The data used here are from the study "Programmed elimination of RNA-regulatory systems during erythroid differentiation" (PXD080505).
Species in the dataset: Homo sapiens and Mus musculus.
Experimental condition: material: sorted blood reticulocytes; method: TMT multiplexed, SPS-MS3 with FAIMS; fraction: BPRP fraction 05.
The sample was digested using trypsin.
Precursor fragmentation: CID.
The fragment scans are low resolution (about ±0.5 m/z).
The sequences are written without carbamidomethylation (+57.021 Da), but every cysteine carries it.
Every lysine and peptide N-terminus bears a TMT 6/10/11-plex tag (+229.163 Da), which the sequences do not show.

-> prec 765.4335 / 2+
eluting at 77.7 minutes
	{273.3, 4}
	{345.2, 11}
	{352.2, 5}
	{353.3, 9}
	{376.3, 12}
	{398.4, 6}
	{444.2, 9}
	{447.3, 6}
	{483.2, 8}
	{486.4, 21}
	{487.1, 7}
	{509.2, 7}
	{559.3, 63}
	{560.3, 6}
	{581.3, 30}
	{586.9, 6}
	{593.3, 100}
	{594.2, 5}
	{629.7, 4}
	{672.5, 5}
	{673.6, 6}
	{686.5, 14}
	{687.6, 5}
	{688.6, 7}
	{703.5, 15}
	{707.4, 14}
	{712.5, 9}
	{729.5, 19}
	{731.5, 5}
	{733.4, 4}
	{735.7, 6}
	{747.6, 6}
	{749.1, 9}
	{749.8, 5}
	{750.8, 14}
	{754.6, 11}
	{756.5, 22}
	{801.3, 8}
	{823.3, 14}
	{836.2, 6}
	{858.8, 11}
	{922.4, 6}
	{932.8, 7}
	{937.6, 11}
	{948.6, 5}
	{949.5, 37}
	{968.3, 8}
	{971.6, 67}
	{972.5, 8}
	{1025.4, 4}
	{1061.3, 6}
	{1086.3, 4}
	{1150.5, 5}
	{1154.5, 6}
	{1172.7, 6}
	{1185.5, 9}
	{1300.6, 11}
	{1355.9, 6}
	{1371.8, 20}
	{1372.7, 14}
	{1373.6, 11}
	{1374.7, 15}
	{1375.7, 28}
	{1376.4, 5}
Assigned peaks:
593.3  y8²⁺
971.6  y6
559.3  b3
756.5  prec-H2O²⁺
486.4  y6²⁺
823.3  b5
707.4  y4
376.3  y1
345.2  b1
1185.5  y8
444.2  b2
972.5  y6+i
447.3  y2
1154.5  b8
Peptide call: DVDLEFLAK with a sodium ion in place of a proton (+21.982 Da) (unlocalised)
ID confidence: 0.90
From protein: Transitional endoplasmic reticulum ATPase (VCP, P55072)
Protein positions: 669-677
Species: Homo sapiens
Neutral mass: 1528.852 Da